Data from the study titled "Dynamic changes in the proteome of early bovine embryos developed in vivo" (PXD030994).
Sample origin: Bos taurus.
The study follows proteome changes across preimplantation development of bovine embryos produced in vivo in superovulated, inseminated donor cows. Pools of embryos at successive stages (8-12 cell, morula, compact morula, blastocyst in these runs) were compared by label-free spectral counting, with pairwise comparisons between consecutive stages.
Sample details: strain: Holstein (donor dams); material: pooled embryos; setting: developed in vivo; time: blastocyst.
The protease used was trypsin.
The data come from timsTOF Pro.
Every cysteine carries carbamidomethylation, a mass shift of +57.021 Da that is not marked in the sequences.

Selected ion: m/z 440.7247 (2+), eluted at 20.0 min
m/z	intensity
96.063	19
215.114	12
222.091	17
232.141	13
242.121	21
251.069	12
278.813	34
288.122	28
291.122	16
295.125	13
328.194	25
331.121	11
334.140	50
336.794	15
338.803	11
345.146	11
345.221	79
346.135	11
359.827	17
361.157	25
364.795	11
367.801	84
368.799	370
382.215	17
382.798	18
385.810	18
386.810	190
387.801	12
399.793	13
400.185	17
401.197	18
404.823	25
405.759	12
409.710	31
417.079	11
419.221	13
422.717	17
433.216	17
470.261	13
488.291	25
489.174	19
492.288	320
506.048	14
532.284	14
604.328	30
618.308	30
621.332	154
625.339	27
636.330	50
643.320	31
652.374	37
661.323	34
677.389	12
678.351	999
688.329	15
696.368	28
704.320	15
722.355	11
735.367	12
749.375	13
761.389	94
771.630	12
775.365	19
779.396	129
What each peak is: 232.141: y2 | 345.221: y3 | 492.288: y4 | 621.332: y5 | 678.351: y6 | 779.396: y7 | 215.114: y2-NH3 | 328.194: y3-NH3 | 661.323: y6-NH3 | 761.389: y7-H2O | 688.329: b7-H2O | 334.140: int. GEF
What it could be:
1. TTGEFLGR (99%)
Modifications: none; Elemental formula: C38H61N11O13; Precursor mass error: -11.6 ppm; Share of listed intensity explained: 55%; Species: Bos taurus; Precursor neutral mass: 879.435 Da